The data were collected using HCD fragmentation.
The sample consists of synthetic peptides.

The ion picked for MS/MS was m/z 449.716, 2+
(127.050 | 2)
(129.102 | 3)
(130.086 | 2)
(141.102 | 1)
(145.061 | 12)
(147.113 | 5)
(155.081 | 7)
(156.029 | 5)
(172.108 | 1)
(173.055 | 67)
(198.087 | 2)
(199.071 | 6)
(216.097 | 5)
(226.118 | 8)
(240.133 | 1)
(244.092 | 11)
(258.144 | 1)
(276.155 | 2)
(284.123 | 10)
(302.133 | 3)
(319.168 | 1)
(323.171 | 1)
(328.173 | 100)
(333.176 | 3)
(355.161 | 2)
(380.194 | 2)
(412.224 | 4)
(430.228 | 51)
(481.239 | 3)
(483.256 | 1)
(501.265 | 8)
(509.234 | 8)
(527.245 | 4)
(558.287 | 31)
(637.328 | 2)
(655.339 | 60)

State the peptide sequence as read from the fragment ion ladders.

At charge 2+, a precursor m/z of 449.716 gives a neutral mass of 897.417 Da.

The y series goes from the C-terminus, and its starting value is water plus a proton (19.018):
y1 147.113: +128.095 = K
y2 276.155: +129.042 = E
y3 333.176: +57.021 = G
y4 430.228: +97.052 = P
y5 501.265: +71.037 = A
y6 558.287: +57.022 = G
y7 655.339: +97.052 = P
The last y ion falls 243.09 short of MH+, which corresponds to a gap (could be D + Q, or E + N, or G + W, in either order)

b ions read from the N-terminal end; the starting point is a proton (1.007):
b2 173.055: +172.048 = a gap (could be D + G, in either order)
b3 244.092: +71.037 = A

So far the sequence reads <gap 172.048>APGAPGEK, with masses in place of the unread parts.

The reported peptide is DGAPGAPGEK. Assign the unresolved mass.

- DG: calculated 172.048, observed 172.048
Peptide mass: 897.419 Da (calculated).

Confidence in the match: confident
Identified fragments: y1-18 = 129.102 | y1-17 = 130.086 | a2 = 145.061 | y1 = 147.113 | internal PG = 155.081 | b2 = 173.055 | a3 = 216.097 | internal GAP = 226.118 | b3 = 244.092 | y2-18 = 258.144 | y2 = 276.155 | internal PGE = 284.123 | y7-18^2 = 319.168 | internal PGAP = 323.171 | y7^2 = 328.173 | y3 = 333.176 | internal APGE = 355.161 | internal PGAPG = 380.194 | y4 = 430.228 | y5-18 = 483.256 | y5 = 501.265 | internal PGAPGE = 509.234 | y6 = 558.287 | y7-18 = 637.328 | y7 = 655.339